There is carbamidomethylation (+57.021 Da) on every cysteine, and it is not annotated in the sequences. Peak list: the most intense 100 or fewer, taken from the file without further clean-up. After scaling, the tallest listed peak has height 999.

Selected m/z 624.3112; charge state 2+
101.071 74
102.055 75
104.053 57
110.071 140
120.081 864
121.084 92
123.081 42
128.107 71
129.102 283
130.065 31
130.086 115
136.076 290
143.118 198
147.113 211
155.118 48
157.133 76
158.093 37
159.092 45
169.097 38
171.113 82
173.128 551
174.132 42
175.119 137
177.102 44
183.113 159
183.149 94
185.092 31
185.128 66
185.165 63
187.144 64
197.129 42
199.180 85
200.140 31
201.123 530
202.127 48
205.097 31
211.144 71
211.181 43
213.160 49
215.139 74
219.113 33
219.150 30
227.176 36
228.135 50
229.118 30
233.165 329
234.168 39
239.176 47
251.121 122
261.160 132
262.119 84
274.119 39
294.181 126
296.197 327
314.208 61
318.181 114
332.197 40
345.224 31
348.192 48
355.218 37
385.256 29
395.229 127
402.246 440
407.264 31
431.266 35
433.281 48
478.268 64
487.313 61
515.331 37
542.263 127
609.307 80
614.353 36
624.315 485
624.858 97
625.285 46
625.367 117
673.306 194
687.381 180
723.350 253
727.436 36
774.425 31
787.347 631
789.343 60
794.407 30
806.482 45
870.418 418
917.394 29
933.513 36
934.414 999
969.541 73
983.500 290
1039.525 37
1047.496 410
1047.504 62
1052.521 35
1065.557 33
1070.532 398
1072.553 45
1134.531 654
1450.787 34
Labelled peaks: y(1) 147.11, y(2) 294.18, y(3) 395.23, y(4) 542.26, y(5) 673.31, y(6) 787.35, y(7) 934.41, y(8) 1047.50, y(9) 1134.53, b(2) 201.12, b(3) 314.21, y(1)-H2O 129.10, y(1)-NH3 130.09, y(4)-CH4SO 478.27, y(5)-CH4SO 609.31, y(6)-CH4SO 723.35, y(7)-CH4SO 870.42, y(7)-NH3 917.39, y(8)-CH4SO 983.50, y(9)-CH4SO 1070.53, b(2)-H2O 183.11, b(3)-H2O 296.20, a(2) 173.13, precursor++ 624.32, LF-CO internal 233.17, LF internal 261.16, FN internal 262.12, SLF internal 348.19, Imm-M 104.05, Imm-F 120.08, Imm-F isotope 121.08, a(2) isotope 174.13, b(2) isotope 202.13, LF-CO internal isotope 234.17
Peptide call: ISLFNMM(ox)TFK
Posterior probability: 98%
Modified residues: oxidation on M7 | Formula: C57H90N12O15S2 | Matched intensity: 65% | Backbone bonds with an ion: 9 of 9 | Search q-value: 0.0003 | Neutral mass: 1246.608 Da | Order not fixed by the main ion series: none

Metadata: Sample from Nicotiana benthamiana. The sample: material: leaf nuclear fractions and isolated Cajal bodies; extract: fluorescence-activated sorted nuclei and particles, crosslink reversed; method: label-free, Orbitrap Exploris 480, top20 HCD; pooled peak list. Proteins were cut into peptides with trypsin. These are deconvoluted peaks, so an ion of higher charge, the precursor included, can appear at its 1+ m/z.